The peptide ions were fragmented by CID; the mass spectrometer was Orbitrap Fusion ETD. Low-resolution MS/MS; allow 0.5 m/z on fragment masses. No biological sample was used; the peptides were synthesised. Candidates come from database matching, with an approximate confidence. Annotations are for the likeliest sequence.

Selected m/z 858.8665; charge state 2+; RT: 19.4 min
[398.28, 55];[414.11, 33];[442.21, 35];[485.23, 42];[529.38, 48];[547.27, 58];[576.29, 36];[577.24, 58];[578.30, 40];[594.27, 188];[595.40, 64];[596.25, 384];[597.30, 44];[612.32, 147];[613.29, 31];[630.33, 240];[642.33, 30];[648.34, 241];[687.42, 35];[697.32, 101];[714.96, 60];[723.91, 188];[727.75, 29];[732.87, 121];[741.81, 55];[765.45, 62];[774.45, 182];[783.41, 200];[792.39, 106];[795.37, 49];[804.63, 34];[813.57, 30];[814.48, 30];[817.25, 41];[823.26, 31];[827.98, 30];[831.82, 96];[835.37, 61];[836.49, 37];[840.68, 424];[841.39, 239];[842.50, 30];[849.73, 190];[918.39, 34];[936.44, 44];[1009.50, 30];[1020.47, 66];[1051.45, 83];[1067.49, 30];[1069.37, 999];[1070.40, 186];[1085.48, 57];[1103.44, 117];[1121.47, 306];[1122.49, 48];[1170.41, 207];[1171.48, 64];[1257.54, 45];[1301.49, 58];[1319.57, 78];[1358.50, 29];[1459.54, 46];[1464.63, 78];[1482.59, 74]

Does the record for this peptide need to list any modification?
Yes, specifically carbamidomethylation on C9.

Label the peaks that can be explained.
y3: 398.28
b4-18: 442.21
b5-18: 529.38
b5: 547.27
y5: 596.25
y5 M+1: 597.30
b6-18: 630.33
b6: 648.34
y6: 697.32
b13-18^2: 732.87
b14-18^2: 783.41
b14^2: 792.39
parent-18^2: 849.73
b9: 1020.47
y9-18: 1051.45
y9: 1069.37
y9 M+1: 1070.40
b10-18: 1103.44
b10: 1121.47
b10 M+1: 1122.49
y10: 1170.41
y10 M+1: 1171.48
y11: 1257.54
b12-18: 1301.49
b12: 1319.57
y12: 1358.50
y13: 1459.54
b13-18: 1464.63
b13: 1482.59

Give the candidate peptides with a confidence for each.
{"EKTTSTPDC(cam)TPTYTD": "very high"}

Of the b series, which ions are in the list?
b5, b6, b9, b10, b12, b13 and b14.

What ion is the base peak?
m/z 1069.37 is assigned as y9, that is, the last 9 residues (PDCTPTYTD), charge 1+.